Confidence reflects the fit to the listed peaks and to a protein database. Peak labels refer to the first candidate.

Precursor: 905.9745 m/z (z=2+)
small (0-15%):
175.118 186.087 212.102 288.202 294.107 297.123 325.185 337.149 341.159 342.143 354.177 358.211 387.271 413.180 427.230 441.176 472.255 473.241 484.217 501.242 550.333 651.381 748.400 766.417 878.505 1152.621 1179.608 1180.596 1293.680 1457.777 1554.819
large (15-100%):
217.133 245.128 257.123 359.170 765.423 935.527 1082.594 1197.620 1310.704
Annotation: 175.118: y1, 288.202: y2, 387.271: y3, 550.333: y4, 651.381: y5, 765.423: y6, 878.505: y7, 935.527: y8, 1082.594: y9, 1197.620: y10, 1310.704: y11, 1457.777: y12, 1554.819: y13, 257.123: b3, 354.177: b4, 501.242: b5, 748.400: y6-NH3, 1179.608: y10-H2O, 1180.596: y10-NH3, 1293.680: y11-NH3, 337.149: b4-NH3, 484.217: b5-NH3, 186.087: AN internal, 212.102: NP internal, 217.133: PF-CO internal, 245.128: PF internal, 358.211: PFL internal, 359.170: NPF internal, 472.255: NPFL internal, 473.241: PFLN[Deamidated] internal
Call: AANPFLN[Deamidated]FGINTYVIR [99%]
Chemical formula: C85H127N21O23
Theoretical neutral mass: 1809.9414 Da
Residues the ladder does not order: A1-N3

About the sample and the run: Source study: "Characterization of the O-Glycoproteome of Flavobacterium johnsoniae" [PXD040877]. The sample is from Flavobacterium johnsoniae UW101. Sample conditions: strain: UW101; extract: SDS-PAGE gel bands, trypsin digest. The digest was prepared with trypsin. What were the spectra measured on? Orbitrap Fusion Lumos.